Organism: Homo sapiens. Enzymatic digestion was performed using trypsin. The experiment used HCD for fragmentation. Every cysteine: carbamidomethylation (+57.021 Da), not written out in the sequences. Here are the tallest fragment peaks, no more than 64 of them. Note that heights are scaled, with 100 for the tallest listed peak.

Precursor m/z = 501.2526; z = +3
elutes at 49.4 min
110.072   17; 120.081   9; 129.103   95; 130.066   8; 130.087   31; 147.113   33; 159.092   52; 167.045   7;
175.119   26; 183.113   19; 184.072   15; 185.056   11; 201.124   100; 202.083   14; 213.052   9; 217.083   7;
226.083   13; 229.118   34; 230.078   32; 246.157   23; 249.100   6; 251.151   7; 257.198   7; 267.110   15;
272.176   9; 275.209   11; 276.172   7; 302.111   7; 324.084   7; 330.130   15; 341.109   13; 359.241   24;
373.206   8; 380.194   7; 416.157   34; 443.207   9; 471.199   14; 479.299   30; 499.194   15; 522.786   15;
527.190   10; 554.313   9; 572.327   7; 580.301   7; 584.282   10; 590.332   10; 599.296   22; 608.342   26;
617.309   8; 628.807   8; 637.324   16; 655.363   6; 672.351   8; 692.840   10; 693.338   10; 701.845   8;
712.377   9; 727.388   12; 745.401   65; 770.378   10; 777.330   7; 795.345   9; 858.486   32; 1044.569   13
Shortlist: {"VQ(deam)NDWLHEGFKK": "99%"}
Modifications: deamidation on Q2 | Molecular formula: C69H100N18O20 | Calculated mass: 1500.7361 Da | Share of listed intensity explained: 69% | Bond coverage: 10 of 11 | Taxon: Homo sapiens | Neutral mass: 1500.736 Da | Order not fixed by the main ion series: G9-F10
Fragment matches:
110.072   17 "immonium H"; 120.081   9 "immonium F"; 129.103   95 "y(1)-H2O"; 130.066   8 "unassigned"; 130.087   31 "y(1)-NH3"; 147.113   33 "y(1)"; 159.092   52 "immonium W"; 167.045   7 "unassigned";
175.119   26 "unassigned"; 183.113   19 "unassigned"; 184.072   15 "unassigned"; 185.056   11 "unassigned"; 201.124   100 "a(2)"; 202.083   14 "internal ND-CO"; 213.052   9 "unassigned"; 217.083   7 "unassigned";
226.083   13 "unassigned"; 229.118   34 "b(2)"; 230.078   32 "internal ND"; 246.157   23 "unassigned"; 249.100   6 "internal HE-H2O"; 251.151   7 "internal LH"; 257.198   7 "y(2)-H2O"; 267.110   15 "internal HE";
272.176   9 "unassigned"; 275.209   11 "y(2)"; 276.172   7 "internal FK"; 302.111   7 "unassigned"; 324.084   7 "unassigned"; 330.130   15 "unassigned"; 341.109   13 "unassigned"; 359.241   24 "unassigned";
373.206   8 "y(6)++"; 380.194   7 "internal LHE"; 416.157   34 "internal NDW"; 443.207   9 "unassigned"; 471.199   14 "internal HEGF"; 479.299   30 "y(4)"; 499.194   15 "unassigned"; 522.786   15 "y(8)++";
527.190   10 "unassigned"; 554.313   9 "unassigned"; 572.327   7 "unassigned"; 580.301   7 "y(9)++"; 584.282   10 "unassigned"; 590.332   10 "y(5)-H2O"; 599.296   22 "unassigned"; 608.342   26 "y(5)";
617.309   8 "unassigned"; 628.807   8 "y(10)-NH3++"; 637.324   16 "y(10)++"; 655.363   6 "unassigned"; 672.351   8 "unassigned"; 692.840   10 "y(11)-H2O++"; 693.338   10 "y(11)-H2O++ M+1"; 701.845   8 "y(11)++";
712.377   9 "unassigned"; 727.388   12 "y(6)-H2O"; 745.401   65 "y(6)"; 770.378   10 "unassigned"; 777.330   7 "unassigned"; 795.345   9 "unassigned"; 858.486   32 "y(7)"; 1044.569   13 "y(8)"